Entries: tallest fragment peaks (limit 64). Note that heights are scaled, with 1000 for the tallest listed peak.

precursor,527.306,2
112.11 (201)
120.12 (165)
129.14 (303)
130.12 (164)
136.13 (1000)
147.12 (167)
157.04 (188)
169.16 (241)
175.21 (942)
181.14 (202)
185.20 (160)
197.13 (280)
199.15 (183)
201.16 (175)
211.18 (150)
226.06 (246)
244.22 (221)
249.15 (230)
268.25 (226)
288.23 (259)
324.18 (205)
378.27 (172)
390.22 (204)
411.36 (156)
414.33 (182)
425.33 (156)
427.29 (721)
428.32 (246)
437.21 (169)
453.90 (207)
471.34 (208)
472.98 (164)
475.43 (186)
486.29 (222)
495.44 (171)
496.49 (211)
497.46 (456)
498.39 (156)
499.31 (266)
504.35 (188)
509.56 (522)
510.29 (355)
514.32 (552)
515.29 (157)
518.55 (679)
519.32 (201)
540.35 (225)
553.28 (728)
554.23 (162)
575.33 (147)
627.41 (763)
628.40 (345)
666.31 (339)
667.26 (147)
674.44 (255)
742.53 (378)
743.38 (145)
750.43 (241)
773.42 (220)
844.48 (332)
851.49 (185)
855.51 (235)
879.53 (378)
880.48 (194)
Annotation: 175.21 is y1 +R, 514.32 is y4 +PIE, 627.41 is y5 +L, 742.53 is y6 +D, 855.51 is y7 +L, 199.15 is b1 +[Acetyl]-R, 427.29 is b3 +LD, 540.35 is b4 +L, 750.43 is b6 +PI, 879.53 is b7 +E, 518.55 is parent-H2O(2+), 515.29 is y4 iso1, 628.40 is y5 iso1, 743.38 is y6 iso1, 880.48 is b7 iso1
Top hit: [Acetyl]-RLDLPIER, probability 0.80; alternatively another sequence or form, probability 0.20

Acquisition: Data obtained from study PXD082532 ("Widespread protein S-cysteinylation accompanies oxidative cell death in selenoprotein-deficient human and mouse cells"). Species in the dataset: Homo sapiens and Mus musculus. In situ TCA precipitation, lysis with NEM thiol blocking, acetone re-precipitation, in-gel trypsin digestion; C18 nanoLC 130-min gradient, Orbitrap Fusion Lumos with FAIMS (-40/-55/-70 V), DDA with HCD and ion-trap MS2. Digestion enzyme: trypsin. How were the spectra acquired? On Orbitrap Fusion Lumos, using HCD. Fragments were measured at unit resolution, so match them within 0.5 m/z.